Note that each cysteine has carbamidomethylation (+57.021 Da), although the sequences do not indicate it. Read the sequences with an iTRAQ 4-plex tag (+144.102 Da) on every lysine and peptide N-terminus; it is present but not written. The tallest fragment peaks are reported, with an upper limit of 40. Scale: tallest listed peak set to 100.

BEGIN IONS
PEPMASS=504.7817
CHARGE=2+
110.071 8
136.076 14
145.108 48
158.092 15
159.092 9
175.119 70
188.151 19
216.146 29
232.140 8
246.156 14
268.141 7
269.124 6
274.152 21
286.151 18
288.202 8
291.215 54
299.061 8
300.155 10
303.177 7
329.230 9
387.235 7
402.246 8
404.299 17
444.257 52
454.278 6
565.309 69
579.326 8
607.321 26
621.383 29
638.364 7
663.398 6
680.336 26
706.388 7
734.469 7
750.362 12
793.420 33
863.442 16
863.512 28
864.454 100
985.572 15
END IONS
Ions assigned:
175.119 y1 +R
303.177 y2 +Q
402.246 y3 +V
565.309 y4 +Y
680.336 y5 +D
793.420 y6 +I
216.146 b1 +A
329.230 b2 +I
444.257 b3 +D
607.321 b4 +Y
706.388 b5 +V
158.092 y1-NH3
286.151 y2-NH3
188.151 a1
579.326 a4
136.076 Imm-Y
145.108 tag ion
Top candidate: AIDYVQR [firm]
Elemental formula: C42[13C]3H73N12[15N]O13
Calculated monoisotopic mass: 1007.5522 Da
Precursor error: -3.3 ppm
Intensity explained: 53%
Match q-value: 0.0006
Protein match: Tetraspanin-3 (Tspan3, Q9QY33)
Location: 137-143
Protein's organism: Mus musculus
Neutral mass: 1007.549 Da

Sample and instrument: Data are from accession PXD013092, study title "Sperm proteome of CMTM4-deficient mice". Species: Mus musculus. Recorded for this sample: material: sperm; itraq mix: Cmtm4 knockout and wild type. Proteolysis: trypsin. The spectra were recorded on Q Exactive.